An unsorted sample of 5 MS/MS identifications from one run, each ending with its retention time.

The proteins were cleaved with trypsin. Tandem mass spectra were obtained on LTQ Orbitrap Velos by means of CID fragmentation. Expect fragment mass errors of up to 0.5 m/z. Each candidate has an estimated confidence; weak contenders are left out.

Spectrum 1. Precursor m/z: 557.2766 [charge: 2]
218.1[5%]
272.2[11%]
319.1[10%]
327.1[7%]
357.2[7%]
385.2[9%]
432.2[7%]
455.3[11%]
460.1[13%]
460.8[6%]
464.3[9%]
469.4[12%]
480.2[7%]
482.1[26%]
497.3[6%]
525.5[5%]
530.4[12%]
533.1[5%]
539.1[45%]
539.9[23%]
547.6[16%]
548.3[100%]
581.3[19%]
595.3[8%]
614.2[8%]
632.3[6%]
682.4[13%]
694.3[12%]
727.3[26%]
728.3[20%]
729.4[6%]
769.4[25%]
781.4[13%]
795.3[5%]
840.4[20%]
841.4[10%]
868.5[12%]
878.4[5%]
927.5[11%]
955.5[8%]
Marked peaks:
mz,ion
480.2,y4
581.3,y5
694.3,y6
868.5,y8
955.5,y9
533.1,b6
469.4,y9-H2O^2+
878.4,b9-H2O
781.4,y7 or b8
548.3,precursor-H2O^2+
Best match: TGSSSITFDAK
Estimated confidence: 99%
RT (min): 31.1

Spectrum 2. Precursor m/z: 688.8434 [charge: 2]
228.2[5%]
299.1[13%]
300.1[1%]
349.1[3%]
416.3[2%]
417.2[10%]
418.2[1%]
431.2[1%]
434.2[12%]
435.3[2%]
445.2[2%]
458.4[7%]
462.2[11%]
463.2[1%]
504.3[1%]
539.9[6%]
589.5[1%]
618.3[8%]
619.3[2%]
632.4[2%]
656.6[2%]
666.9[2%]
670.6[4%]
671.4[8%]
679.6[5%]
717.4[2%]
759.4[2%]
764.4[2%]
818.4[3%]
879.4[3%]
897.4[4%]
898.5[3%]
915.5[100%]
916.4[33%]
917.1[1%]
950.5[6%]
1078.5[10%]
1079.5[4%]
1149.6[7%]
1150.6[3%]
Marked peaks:
mz,ion
504.3,y4
618.3,y5
818.4,y7
915.5,y8
458.4,y8^2+
1078.5,y9
539.9,y9^2+
1149.6,y10
228.2,b2
299.1,b3
462.2,b4
759.4,b7
897.4,y8-H2O
445.2,b4-NH3
434.2,a4
463.2,b4 iso1
619.3,y5 iso1
916.4,y8 iso1
1079.5,y9 iso1
1150.6,y10 iso1
Best match: LNAYPTVNDQNK
Estimated confidence: 99%
RT (min): 29.8

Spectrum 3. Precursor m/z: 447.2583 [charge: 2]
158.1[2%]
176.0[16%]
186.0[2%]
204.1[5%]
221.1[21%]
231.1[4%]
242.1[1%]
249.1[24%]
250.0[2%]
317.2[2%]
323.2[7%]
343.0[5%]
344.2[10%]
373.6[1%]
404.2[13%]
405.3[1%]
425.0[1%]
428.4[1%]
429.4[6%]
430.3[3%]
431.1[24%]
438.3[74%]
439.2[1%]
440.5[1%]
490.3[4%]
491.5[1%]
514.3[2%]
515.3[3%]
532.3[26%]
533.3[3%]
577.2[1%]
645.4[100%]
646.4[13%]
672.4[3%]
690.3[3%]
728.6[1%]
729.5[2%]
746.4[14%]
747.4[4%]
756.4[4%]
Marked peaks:
mz,ion
204.1,y2
317.2,y3
404.2,y4
532.3,y5
645.4,y6
323.2,y6^2+
746.4,y7
249.1,b2
490.3,b4
690.3,b6
747.4,b7
186.0,y2-H2O
515.3,y5-NH3
231.1,b2-H2O
344.2,b3-H2O
672.4,b6-H2O
221.1,a2
438.3,precursor-H2O^2+
405.3,y4 iso1
491.5,b4 iso1
533.3,y5 iso1
646.4,y6 iso1
Best match: FTIQSLGK
Estimated confidence: 99%
RT (min): 41.4

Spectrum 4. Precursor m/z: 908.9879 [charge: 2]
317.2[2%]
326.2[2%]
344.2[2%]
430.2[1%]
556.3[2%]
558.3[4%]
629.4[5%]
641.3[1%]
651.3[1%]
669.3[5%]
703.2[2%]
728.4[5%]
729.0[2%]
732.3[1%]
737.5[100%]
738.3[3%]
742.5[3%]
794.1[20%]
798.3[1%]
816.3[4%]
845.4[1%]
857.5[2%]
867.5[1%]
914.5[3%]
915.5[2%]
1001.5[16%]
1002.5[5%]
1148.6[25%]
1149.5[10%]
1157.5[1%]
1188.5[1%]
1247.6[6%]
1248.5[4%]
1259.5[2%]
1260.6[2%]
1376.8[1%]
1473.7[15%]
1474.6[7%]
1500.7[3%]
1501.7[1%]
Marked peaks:
mz,ion
317.2,y3
430.2,y4
558.3,y6
629.4,y7
742.5,y8
857.5,y9
914.5,y10
1001.5,y11
1148.6,y12
1247.6,y13
1473.7,y15
737.5,y15^2+
794.1,y16^2+
669.3,b6
816.3,b7
1188.5,b11
1500.7,b15
728.4,y15-H2O^2+
326.2,b3-H2O
651.3,b6-H2O
798.3,b7-H2O
915.5,y10 iso1
1002.5,y11 iso1
1149.5,y12 iso1
1248.5,y13 iso1
1474.6,y15 iso1
1501.7,b15 iso1
Best match: TEIPEVFSGDIAGAIGLK
Estimated confidence: 99%
RT (min): 77.7

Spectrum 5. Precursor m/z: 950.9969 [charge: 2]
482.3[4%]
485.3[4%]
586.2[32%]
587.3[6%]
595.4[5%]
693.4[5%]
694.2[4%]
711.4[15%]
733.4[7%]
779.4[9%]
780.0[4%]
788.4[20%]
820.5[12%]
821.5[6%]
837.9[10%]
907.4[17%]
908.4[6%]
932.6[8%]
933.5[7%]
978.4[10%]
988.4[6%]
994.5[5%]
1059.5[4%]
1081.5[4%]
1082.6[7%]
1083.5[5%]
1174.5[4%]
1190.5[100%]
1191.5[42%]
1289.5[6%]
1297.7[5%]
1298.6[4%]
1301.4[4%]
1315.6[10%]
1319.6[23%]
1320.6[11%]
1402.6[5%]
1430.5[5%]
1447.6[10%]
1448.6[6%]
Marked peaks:
mz,ion
586.2,y6
733.4,y7
820.5,y8
907.4,y9
978.4,y10
1190.5,y12
1319.6,y13
1447.6,y14
788.4,y15^2+
837.9,y16^2+
711.4,b6
994.5,b9
1081.5,b10
1315.6,b12
779.4,y15-H2O^2+
693.4,b6-H2O
1297.7,b12-H2O
587.3,y6 iso1
821.5,y8 iso1
908.4,y9 iso1
1191.5,y12 iso1
1320.6,y13 iso1
1448.6,y14 iso1
Best match: LLVQQEPDASSFPSGGIR
Estimated confidence: 90%
RT (min): 53.1